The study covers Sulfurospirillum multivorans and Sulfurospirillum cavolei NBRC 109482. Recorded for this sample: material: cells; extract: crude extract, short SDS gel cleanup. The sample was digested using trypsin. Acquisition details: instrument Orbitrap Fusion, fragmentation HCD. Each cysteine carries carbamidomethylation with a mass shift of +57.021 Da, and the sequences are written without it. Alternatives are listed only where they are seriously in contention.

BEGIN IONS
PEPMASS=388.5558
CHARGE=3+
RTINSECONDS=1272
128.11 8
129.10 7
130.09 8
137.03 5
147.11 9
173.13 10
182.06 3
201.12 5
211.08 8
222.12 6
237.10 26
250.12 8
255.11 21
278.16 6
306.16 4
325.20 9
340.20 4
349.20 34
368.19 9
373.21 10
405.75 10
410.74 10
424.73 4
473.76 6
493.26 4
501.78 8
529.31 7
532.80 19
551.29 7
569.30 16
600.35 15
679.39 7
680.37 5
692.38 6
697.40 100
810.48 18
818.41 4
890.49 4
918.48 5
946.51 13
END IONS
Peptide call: VTH[Oxidation]LPARPEK, probability 0.90
Calculated monoisotopic mass: 1162.6459 Da
Backbone bonds with an ion: 8 of 9
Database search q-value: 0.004
Source protein: Aldehyde oxidoreductase (SMUL_2101, A0AA86AMD8)
Protein positions: 891-900
Organism: Sulfurospirillum multivorans
Order not fixed by the main ion series: P8-E9
Peak annotations: {"y6": 697.40, "y6^2": 349.20, "internal-TH[Oxidation]-H2O": 237.10, "internal-TH[Oxidation]": 255.11, "y9^2": 532.80, "y7": 810.48, "y5": 600.35, "y8-NH3": 946.51, "a2": 173.13, "y7^2": 405.75, "y3": 373.21, "y1": 147.11, "internal-PAR": 325.20, "internal-TH[Oxidation]L": 368.19, "y1-NH3": 130.09, "internal-PARPE": 551.29, "y4": 529.31, "y1-H2O": 129.10, "y6-H2O": 679.39, "y8-NH3^2": 473.76, "y6-NH3": 680.37, "b2": 201.12, "y6-H2O^2": 340.20}